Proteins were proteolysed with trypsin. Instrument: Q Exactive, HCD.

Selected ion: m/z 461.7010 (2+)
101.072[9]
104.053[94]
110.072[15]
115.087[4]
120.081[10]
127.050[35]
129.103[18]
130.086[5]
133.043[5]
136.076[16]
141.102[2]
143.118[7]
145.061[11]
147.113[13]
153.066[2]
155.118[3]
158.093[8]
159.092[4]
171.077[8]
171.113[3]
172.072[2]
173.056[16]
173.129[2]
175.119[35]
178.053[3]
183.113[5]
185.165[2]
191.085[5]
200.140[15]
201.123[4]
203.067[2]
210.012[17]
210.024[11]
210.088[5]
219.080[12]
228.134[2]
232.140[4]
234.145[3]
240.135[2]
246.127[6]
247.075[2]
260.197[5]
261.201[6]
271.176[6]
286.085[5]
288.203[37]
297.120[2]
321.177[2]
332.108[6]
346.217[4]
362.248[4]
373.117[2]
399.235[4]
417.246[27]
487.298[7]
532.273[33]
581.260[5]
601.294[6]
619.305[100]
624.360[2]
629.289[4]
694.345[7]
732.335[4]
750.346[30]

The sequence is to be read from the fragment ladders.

The precursor m/z of 461.7010 at charge 2+ translates to a neutral mass of 921.387 Da.

y ladder (C-terminus first), start = water + proton (19.018):
y1 175.119: +156.101 = R
y2 288.203: +113.084 = L/I
y3 417.246: +129.043 = E
y4 532.273: +115.027 = D
y5 619.305: +87.032 = S
y6 750.346: +131.041 = M
The last y ion falls 172.05 short of MH+, which corresponds to a gap that could be D + G

Reading, N- to C-terminus: {172.05}MSDELR (unresolved stretches are given as masses). Leu and Ile weigh the same, so both are written L.

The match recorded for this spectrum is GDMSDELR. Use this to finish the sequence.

172.05: GD, 172.048 by calculation
Total: 921.386 Da calculated, 921.387 Da from the precursor.

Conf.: 99%
Assigned peaks: y1 at 175.119; y2 at 288.203; y3 at 417.246; y4 at 532.273; y5 at 619.305; y6 at 750.346; b2 at 173.056; y1-NH3 at 158.093; y2-NH3 at 271.176; y3-H2O at 399.235; y5-H2O at 601.294; y6-H2O at 732.335; b3-H2O at 286.085; b4-H2O at 373.117; a2 at 145.061; MS-CO internal at 191.085; SD internal at 203.067; MS internal at 219.080; DM internal at 247.075; SDE internal at 332.108; imm M at 104.053